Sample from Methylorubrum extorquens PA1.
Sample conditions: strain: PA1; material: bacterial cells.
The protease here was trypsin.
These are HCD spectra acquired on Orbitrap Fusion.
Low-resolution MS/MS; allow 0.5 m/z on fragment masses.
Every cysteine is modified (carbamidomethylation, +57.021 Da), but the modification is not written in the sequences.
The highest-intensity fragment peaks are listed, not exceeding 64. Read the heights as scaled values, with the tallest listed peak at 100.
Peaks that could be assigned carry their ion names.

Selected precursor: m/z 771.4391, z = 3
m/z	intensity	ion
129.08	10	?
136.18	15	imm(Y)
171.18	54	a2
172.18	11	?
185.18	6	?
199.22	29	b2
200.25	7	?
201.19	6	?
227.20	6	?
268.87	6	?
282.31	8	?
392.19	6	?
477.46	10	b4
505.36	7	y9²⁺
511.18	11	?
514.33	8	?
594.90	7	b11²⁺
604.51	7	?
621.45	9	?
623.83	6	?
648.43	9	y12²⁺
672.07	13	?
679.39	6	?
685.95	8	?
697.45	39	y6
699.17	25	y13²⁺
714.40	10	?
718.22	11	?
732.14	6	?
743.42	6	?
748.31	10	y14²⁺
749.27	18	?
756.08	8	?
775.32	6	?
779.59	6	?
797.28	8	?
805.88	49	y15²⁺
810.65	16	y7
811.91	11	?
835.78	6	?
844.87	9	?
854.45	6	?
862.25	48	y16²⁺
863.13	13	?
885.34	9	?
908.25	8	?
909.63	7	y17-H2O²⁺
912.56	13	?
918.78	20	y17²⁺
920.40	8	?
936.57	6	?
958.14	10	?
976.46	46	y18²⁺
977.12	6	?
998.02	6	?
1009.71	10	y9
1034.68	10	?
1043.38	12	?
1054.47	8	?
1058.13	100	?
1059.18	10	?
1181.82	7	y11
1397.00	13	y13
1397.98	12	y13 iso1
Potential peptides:
1. VVYDLINVTNGDAKLPQALIR, very strong
Mods: none | Chemical formula: C104H174N28O31 | Theoretical neutral mass: 2311.2900 Da | Mass error: +2.4 ppm | Matched intensity: 48% | Organism: Methylorubrum extorquens | Order not fixed by the main ion series: A13-K14, P16-R21